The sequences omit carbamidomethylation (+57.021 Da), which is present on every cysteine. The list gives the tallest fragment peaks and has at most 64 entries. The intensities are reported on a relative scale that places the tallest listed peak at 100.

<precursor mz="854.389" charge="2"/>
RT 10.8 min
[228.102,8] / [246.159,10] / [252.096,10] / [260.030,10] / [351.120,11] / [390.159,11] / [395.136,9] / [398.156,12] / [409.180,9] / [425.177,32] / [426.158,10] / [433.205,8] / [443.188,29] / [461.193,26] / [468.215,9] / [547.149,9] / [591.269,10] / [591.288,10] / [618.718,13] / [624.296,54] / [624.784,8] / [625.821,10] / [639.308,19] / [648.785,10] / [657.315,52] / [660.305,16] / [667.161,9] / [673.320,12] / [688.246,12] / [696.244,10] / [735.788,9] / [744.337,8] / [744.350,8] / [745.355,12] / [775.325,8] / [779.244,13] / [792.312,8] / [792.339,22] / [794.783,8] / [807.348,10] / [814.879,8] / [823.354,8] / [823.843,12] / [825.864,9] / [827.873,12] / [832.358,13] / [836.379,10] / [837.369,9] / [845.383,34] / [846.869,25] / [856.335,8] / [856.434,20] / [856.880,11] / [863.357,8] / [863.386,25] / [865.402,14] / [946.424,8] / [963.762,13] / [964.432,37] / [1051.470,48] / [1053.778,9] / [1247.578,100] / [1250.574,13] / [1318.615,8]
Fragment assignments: y2 +AR = 246.159 | y5 +TED = 591.269 | y7 +NS = 792.339 | y8 +A = 863.386 | y9 +T = 964.432 | y10 +S = 1051.470 | y12 +PV = 1247.578 | y12^2 = 624.296 | y13 +A = 1318.615 | b5 = 390.159 | b6 +A = 461.193 | b8 +PV = 657.315 | b9 +S = 744.350 | b10 +T = 845.383 | y6-18 = 660.305 | y7-17 = 775.325 | y9-18 = 946.424 | b6-18 = 443.188 | b8-18 = 639.308 | a6 = 433.205
Best candidate: SAGSSAPVSTANSTEDAR
Conf.: probable
Other possibilities: none found
Mods: none; Molecular formula: C66H110N22O31; Intensity explained: 52%; Bond coverage: 8 of 17; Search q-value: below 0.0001; Protein: Raftlin (RFTN1, Q14699); Residues: 171-188; Protein's organism: Homo sapiens; Precursor neutral mass: 1706.763 Da

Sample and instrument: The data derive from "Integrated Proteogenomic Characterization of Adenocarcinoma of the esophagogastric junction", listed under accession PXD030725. Organism(s): Homo sapiens. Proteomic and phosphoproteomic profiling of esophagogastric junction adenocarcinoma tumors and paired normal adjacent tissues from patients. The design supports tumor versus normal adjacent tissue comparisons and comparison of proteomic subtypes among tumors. Recorded for this sample: material: esophagogastric junction tissue. Protein digestion was performed with trypsin. These spectra were measured on autoflex.